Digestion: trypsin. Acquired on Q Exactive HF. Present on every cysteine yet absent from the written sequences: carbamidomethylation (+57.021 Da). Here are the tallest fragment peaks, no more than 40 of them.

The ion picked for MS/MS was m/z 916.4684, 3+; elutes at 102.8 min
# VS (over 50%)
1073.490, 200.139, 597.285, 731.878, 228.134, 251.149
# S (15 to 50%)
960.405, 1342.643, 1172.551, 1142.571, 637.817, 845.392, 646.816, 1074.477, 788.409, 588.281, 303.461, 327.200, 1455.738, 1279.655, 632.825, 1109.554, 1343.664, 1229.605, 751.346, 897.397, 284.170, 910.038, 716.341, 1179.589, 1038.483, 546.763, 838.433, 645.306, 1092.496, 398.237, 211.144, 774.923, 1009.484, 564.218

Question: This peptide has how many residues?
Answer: A total of 25 residues.

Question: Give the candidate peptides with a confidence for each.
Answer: NIVAYHEAGHTVIGLVLDEADM(ox)VHK (confident, 99%)

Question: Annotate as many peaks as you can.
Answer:
* 284.170 = y2
* 645.306 = y5
* 716.341 = y6
* 845.392 = y7
* 960.405 = y8
* 1073.490 = y9
* 1172.551 = y10
* 1342.643 = y12
* 1455.738 = y13
* 228.134 = b2
* 327.200 = b3
* 398.237 = b4
* 1092.496 = b10
* 546.763 = b10 2+
* 597.285 = b11 2+
* 646.816 = b12 2+
* 731.878 = b14 2+
* 788.409 = b15 2+
* 1109.554 = b21 2+
* 1009.484 = y9-CH4SO
* 588.281 = b11-H2O 2+
* 637.817 = b12-H2O 2+
* 200.139 = a2

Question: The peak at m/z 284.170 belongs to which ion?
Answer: At m/z 284.170: y2, corresponding to the last 2 residues (HK), charge 1+.

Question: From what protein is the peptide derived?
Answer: ATP-dependent zinc metalloprotease FtsH (ftsH, A0ABN3ZFS3), residues 418 to 442.